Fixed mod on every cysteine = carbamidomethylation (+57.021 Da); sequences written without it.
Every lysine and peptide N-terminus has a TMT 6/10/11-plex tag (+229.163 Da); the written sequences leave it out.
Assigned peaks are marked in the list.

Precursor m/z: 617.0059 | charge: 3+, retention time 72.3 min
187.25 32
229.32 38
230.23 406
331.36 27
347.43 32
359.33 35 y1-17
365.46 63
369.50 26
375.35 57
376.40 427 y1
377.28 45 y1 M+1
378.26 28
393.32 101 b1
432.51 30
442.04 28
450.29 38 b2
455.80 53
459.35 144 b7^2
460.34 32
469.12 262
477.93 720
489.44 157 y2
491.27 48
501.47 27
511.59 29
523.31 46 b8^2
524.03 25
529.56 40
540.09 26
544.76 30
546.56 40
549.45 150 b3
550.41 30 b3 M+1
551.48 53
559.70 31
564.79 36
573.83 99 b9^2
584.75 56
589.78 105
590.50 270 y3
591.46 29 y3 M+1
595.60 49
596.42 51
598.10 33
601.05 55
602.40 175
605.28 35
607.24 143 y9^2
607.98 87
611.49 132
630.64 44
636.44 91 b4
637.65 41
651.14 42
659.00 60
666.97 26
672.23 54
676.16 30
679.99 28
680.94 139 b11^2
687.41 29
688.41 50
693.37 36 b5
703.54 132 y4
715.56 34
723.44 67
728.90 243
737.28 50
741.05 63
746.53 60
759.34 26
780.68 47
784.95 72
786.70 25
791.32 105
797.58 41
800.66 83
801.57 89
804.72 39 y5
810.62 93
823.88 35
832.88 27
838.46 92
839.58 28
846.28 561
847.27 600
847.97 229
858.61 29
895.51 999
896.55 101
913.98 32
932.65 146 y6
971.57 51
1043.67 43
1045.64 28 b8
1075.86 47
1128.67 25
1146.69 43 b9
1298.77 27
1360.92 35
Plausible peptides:
1) YGVSGSDQTLTIK and a sodium ion in place of a proton (+21.982 Da), position not fixed by the fragments, probable, 90%
Species: Mus musculus
Measured neutral mass: 1847.996 Da

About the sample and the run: The biological material was derived from Mus musculus. Whole hearts lysed in SDS buffer, reduced/alkylated, methanol/chloroform precipitated, Lys-C/trypsin digested, TMT 10-plex labelled, basic reversed-phase fractionated into 24 fractions, LC-MS/MS on Orbitrap Fusion. Conditions of this sample: strain: Diversity Outbred; material: heart; mixed in run: 10 mice of ages 6, 12 and 18 months, both sexes. The enzyme used for digestion was trypsin. Data were collected with CID fragmentation on Orbitrap Fusion. Fragment tolerance: 0.5 m/z.